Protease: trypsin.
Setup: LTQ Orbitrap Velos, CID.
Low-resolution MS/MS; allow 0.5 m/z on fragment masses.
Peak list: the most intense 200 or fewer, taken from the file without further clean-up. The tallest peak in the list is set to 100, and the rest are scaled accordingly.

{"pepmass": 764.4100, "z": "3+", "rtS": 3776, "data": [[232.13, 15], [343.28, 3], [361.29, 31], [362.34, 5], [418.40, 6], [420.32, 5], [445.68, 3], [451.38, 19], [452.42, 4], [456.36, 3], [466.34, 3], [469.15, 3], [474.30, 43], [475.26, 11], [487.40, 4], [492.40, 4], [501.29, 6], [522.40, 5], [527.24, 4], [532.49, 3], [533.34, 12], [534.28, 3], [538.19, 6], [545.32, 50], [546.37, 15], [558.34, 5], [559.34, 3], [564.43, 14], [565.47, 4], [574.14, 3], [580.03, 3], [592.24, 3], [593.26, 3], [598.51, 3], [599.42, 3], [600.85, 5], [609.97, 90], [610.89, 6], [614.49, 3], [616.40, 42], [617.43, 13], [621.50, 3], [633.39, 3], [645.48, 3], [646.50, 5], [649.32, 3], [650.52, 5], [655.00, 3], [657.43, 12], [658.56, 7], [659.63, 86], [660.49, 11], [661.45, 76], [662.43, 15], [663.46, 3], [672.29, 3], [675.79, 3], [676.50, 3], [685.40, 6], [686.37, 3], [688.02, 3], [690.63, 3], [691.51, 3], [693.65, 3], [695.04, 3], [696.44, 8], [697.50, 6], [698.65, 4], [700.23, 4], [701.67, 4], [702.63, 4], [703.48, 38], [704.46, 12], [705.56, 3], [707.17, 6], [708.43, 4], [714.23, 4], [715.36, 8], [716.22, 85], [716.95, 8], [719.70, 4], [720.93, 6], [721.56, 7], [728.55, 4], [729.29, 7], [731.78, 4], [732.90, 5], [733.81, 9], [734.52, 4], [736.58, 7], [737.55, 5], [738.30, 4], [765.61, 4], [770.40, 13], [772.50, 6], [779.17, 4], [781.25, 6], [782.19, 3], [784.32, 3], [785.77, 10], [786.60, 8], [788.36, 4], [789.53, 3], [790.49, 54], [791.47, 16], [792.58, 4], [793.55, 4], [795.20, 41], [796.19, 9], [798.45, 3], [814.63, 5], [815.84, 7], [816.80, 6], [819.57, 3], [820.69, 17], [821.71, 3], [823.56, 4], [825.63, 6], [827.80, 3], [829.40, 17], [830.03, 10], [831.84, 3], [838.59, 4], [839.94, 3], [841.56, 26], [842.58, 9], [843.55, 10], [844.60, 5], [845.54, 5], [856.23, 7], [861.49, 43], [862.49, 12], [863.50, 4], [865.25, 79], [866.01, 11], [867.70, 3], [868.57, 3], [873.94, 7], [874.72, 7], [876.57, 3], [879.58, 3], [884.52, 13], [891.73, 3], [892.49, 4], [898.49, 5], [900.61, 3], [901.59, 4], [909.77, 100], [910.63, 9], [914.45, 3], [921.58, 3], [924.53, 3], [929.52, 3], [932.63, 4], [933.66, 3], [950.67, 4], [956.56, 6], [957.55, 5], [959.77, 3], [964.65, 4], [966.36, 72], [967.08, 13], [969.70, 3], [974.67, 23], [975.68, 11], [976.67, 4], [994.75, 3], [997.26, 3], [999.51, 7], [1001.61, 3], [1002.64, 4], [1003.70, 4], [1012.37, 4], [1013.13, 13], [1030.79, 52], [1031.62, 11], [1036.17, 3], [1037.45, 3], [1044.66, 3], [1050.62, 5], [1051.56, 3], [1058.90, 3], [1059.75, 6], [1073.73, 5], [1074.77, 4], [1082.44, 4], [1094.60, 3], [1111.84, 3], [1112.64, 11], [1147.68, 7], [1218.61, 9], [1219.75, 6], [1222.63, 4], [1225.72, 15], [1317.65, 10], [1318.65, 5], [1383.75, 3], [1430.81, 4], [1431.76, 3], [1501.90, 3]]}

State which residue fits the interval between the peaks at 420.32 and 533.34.
Between the peaks lies a gap of 113.02, matching leucine or isoleucine (L/I), for which the residue mass is 113.08.

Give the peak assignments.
{"232.13": "y2", "361.29": "y3", "362.34": "y3 13C", "420.32": "b1", "474.30": "y4", "475.26": "y4 13C", "533.34": "b2", "534.28": "b2 13C", "545.32": "y5", "546.37": "y5 13C", "609.97": "b9(2+)", "616.40": "y6", "617.43": "y6 13C", "659.63": "b10(2+)", "661.45": "b3", "662.43": "b3 13C", "703.48": "y7", "704.46": "y7 13C", "716.22": "b11(2+)", "790.49": "y8", "791.47": "y8 13C", "795.20": "b13(2+)", "829.40": "b14-H2O(2+)", "843.55": "y9-H2O", "844.60": "y9-H2O 13C", "845.54": "b5", "861.49": "y9", "862.49": "y9 13C", "865.25": "b15-H2O(2+)", "909.77": "b16(2+)", "932.63": "b6", "966.36": "b17(2+)", "974.67": "y10", "975.68": "y10 13C", "1030.79": "b18(2+)", "1073.73": "y11", "1147.68": "b8", "1218.61": "b9", "1219.75": "b9 13C", "1317.65": "b10", "1318.65": "b10 13C", "1430.81": "b11", "1431.76": "b11 13C", "1501.90": "b12"}

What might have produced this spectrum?
[iTRAQ8plex]-DLQPSSSQAVLASSAALEGR
Estimated confidence: very strong, 99%

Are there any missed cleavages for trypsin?
Missed sites: 0.

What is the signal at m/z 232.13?
The annotation at m/z 232.13 is y2, which stands for the last 2 residues (GR), charge 1+.

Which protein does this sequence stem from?
EARP and GARP complex-interacting protein 1 (Eipr1, Q5PPK9, Rattus norvegicus), residues 163 to 182.

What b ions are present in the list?
b1, b2, b3, b5, b6, b8, b9, b10, b11, b12, b13, b16, b17 and b18.